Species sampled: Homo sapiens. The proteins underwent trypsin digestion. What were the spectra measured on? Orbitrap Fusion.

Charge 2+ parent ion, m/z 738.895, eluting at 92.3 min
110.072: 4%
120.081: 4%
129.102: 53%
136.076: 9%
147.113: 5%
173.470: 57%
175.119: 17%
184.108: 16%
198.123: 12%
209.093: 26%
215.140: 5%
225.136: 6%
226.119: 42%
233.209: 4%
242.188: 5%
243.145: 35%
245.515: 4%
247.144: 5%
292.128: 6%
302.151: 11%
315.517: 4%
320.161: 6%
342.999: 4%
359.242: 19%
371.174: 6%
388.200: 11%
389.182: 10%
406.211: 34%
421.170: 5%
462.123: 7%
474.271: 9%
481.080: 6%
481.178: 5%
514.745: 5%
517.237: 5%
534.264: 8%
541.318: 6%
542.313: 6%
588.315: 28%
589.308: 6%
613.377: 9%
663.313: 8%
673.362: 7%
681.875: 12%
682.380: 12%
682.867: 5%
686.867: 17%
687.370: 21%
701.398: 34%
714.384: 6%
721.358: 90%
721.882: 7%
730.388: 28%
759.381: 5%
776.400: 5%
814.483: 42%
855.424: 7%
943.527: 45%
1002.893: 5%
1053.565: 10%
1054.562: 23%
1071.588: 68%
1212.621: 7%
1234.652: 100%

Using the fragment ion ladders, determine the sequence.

With m/z 738.895 and charge 2+, the precursor has a neutral mass of 1475.775 Da.

y series read C-terminus first; origin at water plus a proton (19.018):
y1 175.119: +156.101 = R
y3 359.242: +184.123 = perhaps A + L/I (order unknown)
y4 474.271: +115.029 = D
y5 588.315: +114.044 = N
y6 701.398: +113.083 = L/I
y7 814.483: +113.085 = L/I
y8 943.527: +129.044 = E
y9 1071.588: +128.061 = Q
y10 1234.652: +163.064 = Y
Gap from the last y ion to MH+: 242.13 = perhaps E + L/I, or K + N (order unknown)

The b series is read from the N-terminus and starts from a proton (1.007):
b2 243.145: +242.138 = perhaps E + L/I, or K + N (order unknown)
b3 406.211: +163.066 = Y
b4 534.264: +128.053 = Q
b5 663.313: +129.049 = E
b6 776.400: +113.087 = L/I

Partial sequence: [242.138]YQELLND[184.123]R. Each L may be isoleucine.

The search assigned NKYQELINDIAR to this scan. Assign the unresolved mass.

The gap of 242.138 is NK, calculated 242.138.
The gap of 184.123 is IA, calculated 184.121.
The whole peptide comes to 1475.773 Da, against 1475.775 measured.

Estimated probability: 0.99
Ions assigned:
m/z 136.08: immonium Y
m/z 175.12: y1+
m/z 225.14: b2-H2O+
m/z 226.12: b2-NH3+
m/z 243.15: b2+
m/z 359.24: y3+
m/z 388.20: b3-H2O+
m/z 389.18: b3-NH3+
m/z 406.21: b3+
m/z 474.27: y4+
m/z 517.24: b4-NH3+
m/z 534.26: b4+
m/z 588.32: y5+
m/z 663.31: b5+
m/z 673.36: y11-NH3++
m/z 681.88: y11++
m/z 682.38: y11++ iso1
m/z 701.40: y6+
m/z 730.39: precursor-NH3++
m/z 759.38: b6-NH3+
m/z 776.40: b6+
m/z 814.48: y7+
m/z 943.53: y8+
m/z 1053.57: y9-H2O+
m/z 1054.56: y9-NH3+
m/z 1071.59: y9+
m/z 1234.65: y10+